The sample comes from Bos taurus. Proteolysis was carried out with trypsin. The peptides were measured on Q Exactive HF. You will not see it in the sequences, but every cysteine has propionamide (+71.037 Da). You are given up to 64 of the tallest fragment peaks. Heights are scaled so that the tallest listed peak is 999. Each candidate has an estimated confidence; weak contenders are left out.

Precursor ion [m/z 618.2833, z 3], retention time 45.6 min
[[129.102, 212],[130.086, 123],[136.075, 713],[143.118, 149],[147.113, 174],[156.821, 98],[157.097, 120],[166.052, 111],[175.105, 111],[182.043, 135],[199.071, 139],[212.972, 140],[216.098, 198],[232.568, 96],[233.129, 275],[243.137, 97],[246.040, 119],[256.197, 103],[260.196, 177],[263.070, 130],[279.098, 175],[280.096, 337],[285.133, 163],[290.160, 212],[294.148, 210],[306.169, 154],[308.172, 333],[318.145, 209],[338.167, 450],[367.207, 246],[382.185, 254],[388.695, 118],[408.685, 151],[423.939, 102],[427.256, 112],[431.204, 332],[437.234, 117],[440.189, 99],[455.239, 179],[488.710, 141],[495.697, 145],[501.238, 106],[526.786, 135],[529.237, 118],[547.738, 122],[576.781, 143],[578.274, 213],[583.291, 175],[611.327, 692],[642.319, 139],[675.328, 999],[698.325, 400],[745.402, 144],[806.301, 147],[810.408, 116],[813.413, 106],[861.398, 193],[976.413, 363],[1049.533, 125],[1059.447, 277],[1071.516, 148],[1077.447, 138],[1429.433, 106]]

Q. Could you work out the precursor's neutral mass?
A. The m/z less the proton mass (1.00728), all multiplied by 3, is 1851.828 Da.

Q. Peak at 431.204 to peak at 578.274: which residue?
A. The spacing comes out at 147.070. That corresponds to phenylalanine (F), residue mass 147.068.

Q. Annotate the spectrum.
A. {"129.102": "y1-H2O", "130.086": "y1-NH3", "136.075": "imm. Y", "143.118": "a2", "147.113": "y1", "279.098": "int. DY", "285.133": "int. HF", "290.160": "b3-H2O", "294.148": "y2", "306.169": "y5-CH4SO 2+", "308.172": "b3", "338.167": "y5 2+", "367.207": "y3-CH4SO", "382.185": "int. PFH", "388.695": "y6 2+", "431.204": "y3", "437.234": "b4-H2O", "455.239": "b4", "488.710": "b8 2+", "578.274": "y4", "583.291": "b5", "611.327": "y5-CH4SO", "675.328": "y5", "698.325": "b6", "976.413": "b8", "1059.447": "b9-H2O"}

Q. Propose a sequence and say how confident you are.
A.
* GIHFQDYDTTPFHM[+15.9949]K, 0.99

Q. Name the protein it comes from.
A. 15-hydroxyprostaglandin dehydrogenase [NAD(+)] (HPGD, Q3T0C2), residues 250 to 264.